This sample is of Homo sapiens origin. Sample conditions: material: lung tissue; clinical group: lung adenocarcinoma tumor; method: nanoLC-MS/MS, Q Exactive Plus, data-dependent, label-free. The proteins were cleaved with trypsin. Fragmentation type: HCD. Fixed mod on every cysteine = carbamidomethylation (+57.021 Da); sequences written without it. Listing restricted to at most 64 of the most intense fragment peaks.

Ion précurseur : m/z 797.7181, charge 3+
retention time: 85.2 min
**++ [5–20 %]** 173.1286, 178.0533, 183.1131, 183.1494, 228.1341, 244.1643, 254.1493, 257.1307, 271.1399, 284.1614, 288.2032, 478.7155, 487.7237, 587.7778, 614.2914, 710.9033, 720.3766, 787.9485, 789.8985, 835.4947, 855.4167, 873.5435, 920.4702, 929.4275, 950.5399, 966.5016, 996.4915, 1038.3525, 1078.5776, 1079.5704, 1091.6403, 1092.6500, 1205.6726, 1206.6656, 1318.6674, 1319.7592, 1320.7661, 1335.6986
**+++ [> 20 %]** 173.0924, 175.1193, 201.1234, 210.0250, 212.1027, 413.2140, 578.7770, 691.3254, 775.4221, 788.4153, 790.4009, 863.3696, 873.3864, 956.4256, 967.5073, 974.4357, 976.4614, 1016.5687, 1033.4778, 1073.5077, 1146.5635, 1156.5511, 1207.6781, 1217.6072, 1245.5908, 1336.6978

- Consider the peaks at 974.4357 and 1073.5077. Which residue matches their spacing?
  A gap of 99.0720 fits valine (V), residue mass 99.0684.

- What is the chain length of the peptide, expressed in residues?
  Residues: 21.

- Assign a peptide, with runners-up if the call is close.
  [Carbamyl]-ALCDRDVTVTAIGIGDMFHEK
Estimated probability: 0.99

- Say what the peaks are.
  {"173.0924": "internal TA", "173.1286": "internal VT-CO", "183.1131": "internal VT-H2O", "201.1234": "internal VT", "228.1341": "b2", "413.2140": "y3", "478.7155": "b8-H2O++", "487.7237": "b8++", "578.7770": "b10-H2O++", "587.7778": "b10++", "614.2914": "b11-H2O++", "691.3254": "y5", "863.3696": "y7", "873.3864": "b7", "956.4256": "b8-H2O", "974.4357": "b8", "976.4614": "y8", "1033.4778": "y9", "1073.5077": "b9", "1146.5635": "y10", "1156.5511": "b10-H2O", "1217.6072": "y11", "1245.5908": "b11"}

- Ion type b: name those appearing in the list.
  b2, b7, b8, b9, b10 and b11.

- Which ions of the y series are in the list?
  y3, y5, y7, y8, y9, y10 and y11.

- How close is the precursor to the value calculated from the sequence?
  We calculate m/z 797.7192, so the error is -1.4 ppm.